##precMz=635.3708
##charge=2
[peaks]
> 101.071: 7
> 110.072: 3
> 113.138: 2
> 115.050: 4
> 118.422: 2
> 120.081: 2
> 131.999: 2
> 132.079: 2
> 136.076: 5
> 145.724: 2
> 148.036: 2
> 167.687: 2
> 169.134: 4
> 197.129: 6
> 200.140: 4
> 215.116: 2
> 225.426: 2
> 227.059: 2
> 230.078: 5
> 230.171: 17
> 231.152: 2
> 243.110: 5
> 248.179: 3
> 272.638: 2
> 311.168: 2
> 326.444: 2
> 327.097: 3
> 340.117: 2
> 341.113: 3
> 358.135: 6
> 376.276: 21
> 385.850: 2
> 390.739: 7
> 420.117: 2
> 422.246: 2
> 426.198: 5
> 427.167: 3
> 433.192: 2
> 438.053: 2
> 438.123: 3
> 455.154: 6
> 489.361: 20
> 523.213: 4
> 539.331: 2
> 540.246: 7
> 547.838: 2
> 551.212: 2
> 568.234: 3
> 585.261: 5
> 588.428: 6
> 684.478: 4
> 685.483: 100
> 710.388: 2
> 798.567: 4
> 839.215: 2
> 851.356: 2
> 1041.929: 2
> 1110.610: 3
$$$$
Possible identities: {"GGQDNIPVLK[TMT6plex]": "almost certain, 99%"}
Theoretical neutral mass: 1268.7291 Da; Mass error: -1.6 ppm; Explained intensity: 68%; Protein: Sodium/potassium-transporting ATPase subunit alpha-3 (Atp1a3, Q6PIC6); Taxon: Mus musculus; Observed mass: 1268.727 Da
Identified fragments: {"y1": 376.276, "y2": 489.361, "y3": 588.428, "y4": 685.483, "y5": 798.567, "b2": 115.050, "b3": 243.110, "b4": 358.135, "b6": 585.261, "b4-NH3": 341.113, "b5-NH3": 455.154, "b6-NH3": 568.234, "a3": 215.116, "int(PV-CO)": 169.134, "int(PV)": 197.129, "int(DN)": 230.078, "imm Q": 101.071, "intact tag": 230.171}

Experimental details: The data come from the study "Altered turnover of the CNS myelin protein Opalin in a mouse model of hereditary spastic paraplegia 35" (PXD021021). organism=Mus musculus. Conditions of this sample: material: brain myelin; mixed conditions: wild type and FA2H knockout at 6, 13 and 17 months. Protease: trypsin. Mass spectrometer: LTQ Orbitrap Velos. Peaks come from MaxQuant's processed lists, in which most multiply charged fragments are given as 1+.